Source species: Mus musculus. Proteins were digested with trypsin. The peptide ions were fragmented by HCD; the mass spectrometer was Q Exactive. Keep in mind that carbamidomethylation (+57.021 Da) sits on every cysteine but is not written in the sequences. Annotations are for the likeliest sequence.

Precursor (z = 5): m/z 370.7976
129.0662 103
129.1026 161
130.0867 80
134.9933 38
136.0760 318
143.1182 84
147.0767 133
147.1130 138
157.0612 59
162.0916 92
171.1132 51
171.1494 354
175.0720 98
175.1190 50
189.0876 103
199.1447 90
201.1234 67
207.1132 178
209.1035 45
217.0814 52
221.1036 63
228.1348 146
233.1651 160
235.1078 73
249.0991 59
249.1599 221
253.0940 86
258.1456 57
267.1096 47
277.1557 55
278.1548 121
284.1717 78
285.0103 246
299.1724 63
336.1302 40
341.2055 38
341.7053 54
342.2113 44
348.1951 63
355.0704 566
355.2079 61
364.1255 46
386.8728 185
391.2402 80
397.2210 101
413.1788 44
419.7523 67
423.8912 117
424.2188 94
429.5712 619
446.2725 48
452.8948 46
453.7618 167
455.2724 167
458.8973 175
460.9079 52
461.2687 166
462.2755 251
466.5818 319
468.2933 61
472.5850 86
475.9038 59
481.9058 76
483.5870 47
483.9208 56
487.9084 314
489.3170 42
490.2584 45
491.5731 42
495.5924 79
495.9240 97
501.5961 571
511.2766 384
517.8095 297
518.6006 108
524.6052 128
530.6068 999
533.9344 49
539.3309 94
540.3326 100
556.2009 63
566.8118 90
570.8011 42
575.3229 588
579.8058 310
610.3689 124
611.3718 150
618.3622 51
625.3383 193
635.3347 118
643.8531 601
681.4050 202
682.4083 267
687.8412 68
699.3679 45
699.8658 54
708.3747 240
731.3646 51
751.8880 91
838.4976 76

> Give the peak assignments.
147.11 → y1 +K
489.32 → y4 +SVR
618.36 → y5 +E
461.27 → y7(2+) +FR
517.81 → y8(2+) +I
575.32 → y9(2+) +D
643.85 → y10(2+) +H
429.57 → y10(3+)
708.37 → y11(2+) +E
472.59 → y11(3+)
751.89 → y12(2+) +S
501.60 → y12(3+)
530.61 → y13(3+) +S
348.20 → b3 +IFS
129.10 → y1-H2O
130.09 → y1-NH3
566.81 → y9-NH3(2+)
635.33 → y10-NH3(2+)
699.37 → y11-H2O(2+)
699.87 → y11-NH3(2+)
233.17 → a2

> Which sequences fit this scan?
IFSSEHDIFRESVRK
Probability: 0.99
Other possibilities: none close
Likely also present: VVAGVAAALAHK, 3+, precursor 369.56. Ions: b2 199.14, y2 284.17, y3 355.21, y4 468.29, y5 539.33, y6 610.37, y7 681.41